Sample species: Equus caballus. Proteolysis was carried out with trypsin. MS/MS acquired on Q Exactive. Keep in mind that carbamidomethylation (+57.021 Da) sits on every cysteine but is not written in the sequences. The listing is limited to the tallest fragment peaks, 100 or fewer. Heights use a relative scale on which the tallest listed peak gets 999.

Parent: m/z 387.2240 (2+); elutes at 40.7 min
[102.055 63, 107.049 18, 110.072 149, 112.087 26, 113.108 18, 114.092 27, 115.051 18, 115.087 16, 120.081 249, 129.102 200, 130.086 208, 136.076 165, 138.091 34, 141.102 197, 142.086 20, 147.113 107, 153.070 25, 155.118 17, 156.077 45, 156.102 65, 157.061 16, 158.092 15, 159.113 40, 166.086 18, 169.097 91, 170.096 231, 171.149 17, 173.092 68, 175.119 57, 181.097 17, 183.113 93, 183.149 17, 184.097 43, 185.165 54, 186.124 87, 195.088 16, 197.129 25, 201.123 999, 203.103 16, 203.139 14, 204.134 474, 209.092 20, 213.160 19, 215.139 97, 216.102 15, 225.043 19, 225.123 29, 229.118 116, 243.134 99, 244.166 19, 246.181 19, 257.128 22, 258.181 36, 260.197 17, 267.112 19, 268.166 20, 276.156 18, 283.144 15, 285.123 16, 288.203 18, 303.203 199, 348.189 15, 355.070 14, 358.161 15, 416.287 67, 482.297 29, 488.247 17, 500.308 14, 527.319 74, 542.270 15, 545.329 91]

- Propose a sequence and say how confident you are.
  1) LDELGVK - 95%

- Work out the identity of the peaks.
  102.055,imm. E
129.102,y1-18
130.086,y1-17
147.113,y1
201.123,a2
229.118,b2
246.181,y2
303.203,y3
358.161,b3
416.287,y4
527.319,y5-18
545.329,y5

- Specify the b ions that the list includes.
  b2 and b3.

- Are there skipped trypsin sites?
  Count: 0.

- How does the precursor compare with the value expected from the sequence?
  Computed m/z 387.2238, giving +0.5 ppm error.